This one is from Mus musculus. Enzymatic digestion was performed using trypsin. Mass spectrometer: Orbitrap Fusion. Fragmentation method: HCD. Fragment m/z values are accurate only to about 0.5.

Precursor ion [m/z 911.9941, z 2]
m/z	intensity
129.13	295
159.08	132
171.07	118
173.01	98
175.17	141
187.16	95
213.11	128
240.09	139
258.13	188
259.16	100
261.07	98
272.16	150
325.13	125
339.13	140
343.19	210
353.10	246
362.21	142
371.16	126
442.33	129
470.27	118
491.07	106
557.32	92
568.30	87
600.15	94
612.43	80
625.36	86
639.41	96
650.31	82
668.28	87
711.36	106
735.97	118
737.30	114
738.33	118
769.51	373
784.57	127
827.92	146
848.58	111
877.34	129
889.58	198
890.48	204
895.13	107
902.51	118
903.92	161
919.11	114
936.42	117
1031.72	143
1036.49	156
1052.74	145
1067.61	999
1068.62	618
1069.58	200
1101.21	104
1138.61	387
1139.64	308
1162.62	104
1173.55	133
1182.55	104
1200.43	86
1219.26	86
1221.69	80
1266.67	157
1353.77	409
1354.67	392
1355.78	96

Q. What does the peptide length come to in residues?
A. Number of residues: 18.

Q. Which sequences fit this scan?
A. GLSLVSQAPGEALAWAPR
Probability: 0.99
Lower-ranked matches: n/a

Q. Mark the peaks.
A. 175.17 (y1), 272.16 (y2), 343.19 (y3), 784.57 (y7), 1067.61 (y10), 1138.61 (y11), 1266.67 (y12), 1353.77 (y13), 171.07 (b2), 258.13 (b3), 371.16 (b4), 470.27 (b5), 557.32 (b6), 612.43 (b13++), 325.13 (y3-H2O), 240.09 (b3-H2O), 668.28 (b7-NH3), 738.33 (b8-H2O), 442.33 (a5), 159.08 (W immonium), 1068.62 (y10 13C), 1139.64 (y11 13C), 1354.67 (y13 13C)

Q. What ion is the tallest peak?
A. The ion at m/z 1067.61 is y10, corresponding to the last 10 residues (PGEALAWAPR), charge 1+.

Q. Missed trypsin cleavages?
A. None.

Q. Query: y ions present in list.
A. y1, y2, y3, y7, y10, y11, y12 and y13.

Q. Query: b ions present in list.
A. b2, b3, b4, b5, b6 and b13.